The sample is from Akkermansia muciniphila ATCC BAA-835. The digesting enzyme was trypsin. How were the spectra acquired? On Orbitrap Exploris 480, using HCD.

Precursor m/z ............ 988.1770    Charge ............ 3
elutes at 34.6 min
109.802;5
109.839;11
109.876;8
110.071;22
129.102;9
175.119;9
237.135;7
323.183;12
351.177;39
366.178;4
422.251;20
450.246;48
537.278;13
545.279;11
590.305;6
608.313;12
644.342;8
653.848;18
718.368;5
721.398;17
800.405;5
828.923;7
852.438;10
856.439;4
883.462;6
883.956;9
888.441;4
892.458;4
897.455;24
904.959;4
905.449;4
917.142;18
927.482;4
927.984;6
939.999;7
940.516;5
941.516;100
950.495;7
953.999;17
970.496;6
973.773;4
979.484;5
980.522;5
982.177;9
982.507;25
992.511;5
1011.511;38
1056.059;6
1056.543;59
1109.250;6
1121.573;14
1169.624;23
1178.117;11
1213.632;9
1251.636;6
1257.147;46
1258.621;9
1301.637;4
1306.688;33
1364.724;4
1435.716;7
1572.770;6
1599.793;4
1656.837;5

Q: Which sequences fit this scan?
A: GGVHVSAIMKEAALYEHIDPSLVGNAQR (99%)

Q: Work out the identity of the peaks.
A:
175.119: y1
545.279: y5
644.342: y6
941.516: y9
1056.543: y10
1169.624: y11
1306.688: y12
653.848: y12++
1435.716: y13
718.368: y13++
856.439: y15++
927.482: y17++
1056.059: y19++
1121.573: y20++
1178.117: y21++
1213.632: y22++
1257.147: y23++
917.142: y25+++
351.177: b4
450.246: b5
537.278: b6
608.313: b7
721.398: b8
852.438: b9
980.522: b10
1251.636: b13
1364.724: b14
1656.837: b16
828.923: b16++
897.455: b17++
953.999: b18++
1011.511: b19++
590.305: b7-H2O
888.441: b17-H2O++
323.183: a4
422.251: a5
982.177: parent-H2O+++
982.507: parent-NH3+++
237.135: int VH
366.178: int HID
110.071: H immonium
927.984: y17++ iso1